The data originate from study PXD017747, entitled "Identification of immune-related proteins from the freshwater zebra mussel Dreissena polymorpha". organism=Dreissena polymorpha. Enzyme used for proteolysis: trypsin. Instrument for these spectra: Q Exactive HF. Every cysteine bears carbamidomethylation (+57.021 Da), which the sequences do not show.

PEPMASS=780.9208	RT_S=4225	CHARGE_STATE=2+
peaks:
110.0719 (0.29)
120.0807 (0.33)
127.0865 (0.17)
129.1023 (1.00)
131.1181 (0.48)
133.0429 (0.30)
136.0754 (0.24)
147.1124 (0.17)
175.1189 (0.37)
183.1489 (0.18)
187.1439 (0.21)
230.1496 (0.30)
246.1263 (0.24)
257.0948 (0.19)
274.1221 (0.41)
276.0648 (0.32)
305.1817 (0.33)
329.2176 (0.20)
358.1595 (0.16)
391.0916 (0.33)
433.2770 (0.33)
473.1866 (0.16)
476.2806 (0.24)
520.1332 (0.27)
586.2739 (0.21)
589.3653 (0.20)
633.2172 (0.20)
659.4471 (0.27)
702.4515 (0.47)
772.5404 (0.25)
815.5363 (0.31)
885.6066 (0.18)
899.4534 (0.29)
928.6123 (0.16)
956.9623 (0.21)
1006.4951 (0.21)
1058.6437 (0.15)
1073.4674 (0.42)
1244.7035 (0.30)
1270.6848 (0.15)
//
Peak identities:
147.11	y1+
305.18	y3+
476.28	y4+
589.37	y5+
702.45	y6+
815.54	y7+
928.61	y8+
274.12	b2+
633.22	b5+
129.10	y1-H2O+
230.15	y2-H2O+
1270.68	y11-NH3+
246.13	a2+
358.16	DEL internal
391.09	CDD internal
473.19	DDEL internal
520.13	CDDE internal
133.04	immonium C(cam)
Best candidate: ICDDELILIK[+43.0058]GTK
Reliability: fairly confident
PTMs: carbamylation on K10; Chemical formula: C67H117N17O23S; Theoretical neutral mass: 1559.8229 Da; Bonds covered: 8 of 12; Protein: T-complex protein 1 subunit alpha (DPMN_102628, A0A9D4LJC9); Protein positions: 359-371; Protein's organism: Dreissena polymorpha; Residues whose order the peaks leave open: I1-C2, D3-E5, G11-T12